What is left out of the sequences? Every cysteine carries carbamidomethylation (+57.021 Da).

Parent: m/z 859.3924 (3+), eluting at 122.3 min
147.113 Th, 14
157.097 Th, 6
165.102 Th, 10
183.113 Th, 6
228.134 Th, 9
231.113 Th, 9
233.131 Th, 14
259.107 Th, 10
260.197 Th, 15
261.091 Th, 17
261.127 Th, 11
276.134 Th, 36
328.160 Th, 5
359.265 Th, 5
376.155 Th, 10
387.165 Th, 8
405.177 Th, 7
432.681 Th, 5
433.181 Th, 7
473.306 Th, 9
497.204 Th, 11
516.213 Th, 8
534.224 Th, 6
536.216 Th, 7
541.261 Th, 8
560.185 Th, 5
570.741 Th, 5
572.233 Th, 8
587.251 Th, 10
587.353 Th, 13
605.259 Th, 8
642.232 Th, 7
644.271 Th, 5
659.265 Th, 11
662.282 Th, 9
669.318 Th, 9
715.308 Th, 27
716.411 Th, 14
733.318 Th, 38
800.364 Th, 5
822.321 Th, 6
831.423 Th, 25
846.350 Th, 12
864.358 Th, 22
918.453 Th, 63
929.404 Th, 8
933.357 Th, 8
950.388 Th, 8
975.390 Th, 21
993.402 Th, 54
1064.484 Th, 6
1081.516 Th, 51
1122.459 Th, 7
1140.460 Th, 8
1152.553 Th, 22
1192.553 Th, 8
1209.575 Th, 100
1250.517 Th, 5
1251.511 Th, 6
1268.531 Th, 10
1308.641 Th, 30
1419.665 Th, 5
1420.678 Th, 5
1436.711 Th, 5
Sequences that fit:
1. M(+15.99)LDGTAGAMEFQVGAYSDENNVIK (0.99)
Formula: C109H170N28O40S2
Precursor error: -0.7 ppm
Share of listed intensity explained: 86%
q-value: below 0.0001
Measured neutral mass: 2575.155 Da
Residues the ladder does not order: M1-L2, G4-T5, D18-E19
Fragment assignments: 1209.575: y11, 918.453: y8, 993.402: b10, 1081.516: y9, 733.318: b8, 276.134: internal FQ, 1308.641: y12, 715.308: b8-H2O, 831.423: y7, 864.358: b9, 1152.553: y10, 975.390: b10-H2O, 261.091: internal ME, 260.197: y2, 233.131: a2, 147.113: y1, 587.353: y5, 846.350: b9-H2O, 261.127: b2, 1268.531: b12, 587.251: b6-H2O, 376.155: b3, 228.134: internal QV, 669.318: b8-CH4SO, 473.306: y4, 662.282: b7, 516.213: b5-H2O, 541.261: y9++, 387.165: internal EFQ-H2O, 605.259: b6, 1192.553: y11-NH3, 929.404: b10-CH4SO, 1140.460: b11, 1122.459: b11-H2O, 536.216: internal MEFQ, 405.177: internal EFQ, 534.224: b5, 157.097: internal VG, 1064.484: y9-NH3, 1251.511: b12-NH3, 1420.678: y13-NH3 isotope, 359.265: y3, 1436.711: y13, 328.160: internal NNV, 1250.517: b12-H2O, 644.271: b7-H2O, 1419.665: y13-NH3, 800.364: b9-CH4SO

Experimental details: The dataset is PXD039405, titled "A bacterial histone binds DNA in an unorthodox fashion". The sample: organism: Bdellovibrio bacteriovorus; material: cells; extract: whole cell extract; method: Q Exactive, HCD, 120 min gradient. Proteins were subjected to digestion with trypsin. Peptide fragmentation: HCD.